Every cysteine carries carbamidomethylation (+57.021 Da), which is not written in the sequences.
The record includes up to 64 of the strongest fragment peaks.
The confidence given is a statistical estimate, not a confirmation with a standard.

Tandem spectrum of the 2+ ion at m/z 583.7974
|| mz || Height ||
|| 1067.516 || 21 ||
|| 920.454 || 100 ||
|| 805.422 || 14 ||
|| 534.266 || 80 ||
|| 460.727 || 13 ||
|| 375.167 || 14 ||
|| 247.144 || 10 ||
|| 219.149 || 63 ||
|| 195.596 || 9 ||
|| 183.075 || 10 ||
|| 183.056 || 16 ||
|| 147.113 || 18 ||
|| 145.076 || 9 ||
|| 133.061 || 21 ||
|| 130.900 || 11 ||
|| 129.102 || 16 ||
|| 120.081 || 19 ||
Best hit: VFDCKLEQK [95%]
Mods: only the fixed ones | Elemental formula: C51H83N13O16S | Error: +0.1 ppm | Bonds covered: 4 of 8 | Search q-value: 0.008 | Protein match: Calreticulin (LOC113502294, A0A7E5WGW4) | Taxon: Trichoplusia ni
Peak labels:
| m/z | ion |
|---|---|
| 120.08 | immonium F |
| 129.10 | y1-H2O |
| 147.11 | y1 |
| 219.15 | a2 |
| 247.14 | b2 |
| 460.73 | y7++ |
| 534.27 | y8++ |
| 805.42 | y6 |
| 920.45 | y7 |
| 1067.52 | y8 |

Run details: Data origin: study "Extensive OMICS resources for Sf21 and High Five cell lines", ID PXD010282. The study covers Spodoptera frugiperda and Trichoplusia ni. The sample: strain: High Five; material: cells; extract: tryptic peptides, high pH reversed-phase prefractionated; method: MaxQuant Andromeda peak list, HCD FTMS. Digested with trypsin. Processing: isotope clusters collapsed and converted to charge 1; other peaks left as measured.